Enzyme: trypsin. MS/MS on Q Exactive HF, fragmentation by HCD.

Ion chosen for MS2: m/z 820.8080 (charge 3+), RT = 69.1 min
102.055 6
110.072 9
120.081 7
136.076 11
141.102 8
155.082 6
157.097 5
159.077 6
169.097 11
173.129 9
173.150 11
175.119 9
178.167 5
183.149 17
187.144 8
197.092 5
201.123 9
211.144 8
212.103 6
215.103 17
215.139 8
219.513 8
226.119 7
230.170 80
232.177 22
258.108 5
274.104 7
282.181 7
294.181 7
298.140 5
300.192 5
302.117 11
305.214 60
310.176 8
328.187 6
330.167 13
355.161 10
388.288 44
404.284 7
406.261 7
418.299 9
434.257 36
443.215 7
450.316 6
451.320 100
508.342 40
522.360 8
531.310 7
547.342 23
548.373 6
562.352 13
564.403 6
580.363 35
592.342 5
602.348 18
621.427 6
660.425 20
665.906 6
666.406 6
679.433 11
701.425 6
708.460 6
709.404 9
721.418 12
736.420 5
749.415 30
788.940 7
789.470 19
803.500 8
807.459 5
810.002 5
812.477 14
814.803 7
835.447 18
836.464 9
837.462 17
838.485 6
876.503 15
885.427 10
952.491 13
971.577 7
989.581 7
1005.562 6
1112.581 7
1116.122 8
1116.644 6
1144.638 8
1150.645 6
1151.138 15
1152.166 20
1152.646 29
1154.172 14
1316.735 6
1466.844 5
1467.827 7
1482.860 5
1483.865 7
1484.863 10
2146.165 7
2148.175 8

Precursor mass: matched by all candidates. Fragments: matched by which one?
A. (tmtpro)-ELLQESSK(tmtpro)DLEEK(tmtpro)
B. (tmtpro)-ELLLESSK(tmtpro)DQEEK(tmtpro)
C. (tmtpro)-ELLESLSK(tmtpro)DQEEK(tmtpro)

Option C. Matched b and y ions: 8 for A, 13 for B and 15 for C.

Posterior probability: 99%
Annotation: y1 451.320, whole tag 305.214, b1 434.257, y2 580.363, b2 547.342, b3 660.425, b4 789.470, y4 837.462, b5 876.503, b9^2+ 812.477, LES internal 330.167, y2-18 562.352, y5 952.491, y3 709.404, y9^2+ 836.464, b6-18 971.577, b6 989.581, a1 406.261, precursor-18^3+ 814.803, immonium E 102.055, b12^2+ 1005.562, y7^2+ 736.420